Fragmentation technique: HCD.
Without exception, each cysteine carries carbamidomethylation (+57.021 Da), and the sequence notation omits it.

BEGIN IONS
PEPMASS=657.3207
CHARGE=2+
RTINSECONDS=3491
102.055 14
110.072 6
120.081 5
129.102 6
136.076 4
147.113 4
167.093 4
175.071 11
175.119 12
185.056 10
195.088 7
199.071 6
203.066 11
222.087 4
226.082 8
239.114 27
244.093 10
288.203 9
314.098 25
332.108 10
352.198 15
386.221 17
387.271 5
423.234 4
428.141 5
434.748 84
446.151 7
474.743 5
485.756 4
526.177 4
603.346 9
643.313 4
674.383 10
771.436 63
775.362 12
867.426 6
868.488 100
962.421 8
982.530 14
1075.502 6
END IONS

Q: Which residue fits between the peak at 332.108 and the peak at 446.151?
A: The spacing of 114.043 matches asparagine (N), whose residue mass is 114.043.

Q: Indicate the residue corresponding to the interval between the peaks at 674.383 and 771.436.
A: The difference is 97.053, which corresponds to proline (P), residue mass 97.053.

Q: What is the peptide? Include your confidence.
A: DSENPPASEVLR [0.99]

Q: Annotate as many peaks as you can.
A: Imm-E at 102.06, a2 at 175.07, y1 at 175.12, b2-18 at 185.06, b2 at 203.07, internal-EN-18 at 226.08, internal-EN at 244.09, y2 at 288.20, b3-18 at 314.10, b3 at 332.11, y7^2 at 386.22, y3 at 387.27, b4-18 at 428.14, y8^2 at 434.75, b4 at 446.15, b5-17 at 526.18, y5 at 603.35, y6 at 674.38, y7 at 771.44, y8 at 868.49, y9 at 982.53

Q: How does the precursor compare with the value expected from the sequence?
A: The calculated m/z equals 657.3202; accordingly, the error equals +0.7 ppm.